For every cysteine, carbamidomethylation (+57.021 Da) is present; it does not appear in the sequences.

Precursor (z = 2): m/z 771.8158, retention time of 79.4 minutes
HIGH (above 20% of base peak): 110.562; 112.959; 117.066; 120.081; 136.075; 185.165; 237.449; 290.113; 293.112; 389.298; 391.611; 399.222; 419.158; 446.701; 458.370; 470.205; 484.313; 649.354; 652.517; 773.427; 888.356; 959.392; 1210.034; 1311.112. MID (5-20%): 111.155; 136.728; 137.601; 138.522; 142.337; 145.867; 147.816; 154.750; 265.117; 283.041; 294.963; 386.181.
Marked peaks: 470.205 is y3; 888.356 is y7; 959.392 is y8; 290.113 is b3-H2O; 419.158 is b4-H2O; 117.066 is a2; 120.081 is immonium F; 136.075 is immonium Y
Proposed sequence: GSYEFAATMDYCK
Probability correct: 90%
Monoisotopic mass: 1541.6167 Da
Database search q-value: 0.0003
Observed mass: 1541.617 Da
Residues whose order the peaks leave open: G1-F5, A7-D10, Y11-K13

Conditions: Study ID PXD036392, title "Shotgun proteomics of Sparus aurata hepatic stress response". The origin of the sample is Sparus aurata. The sample: material: liver; trial: net handling; time: 45 days. The sample was digested using trypsin. Instrument: Q Exactive.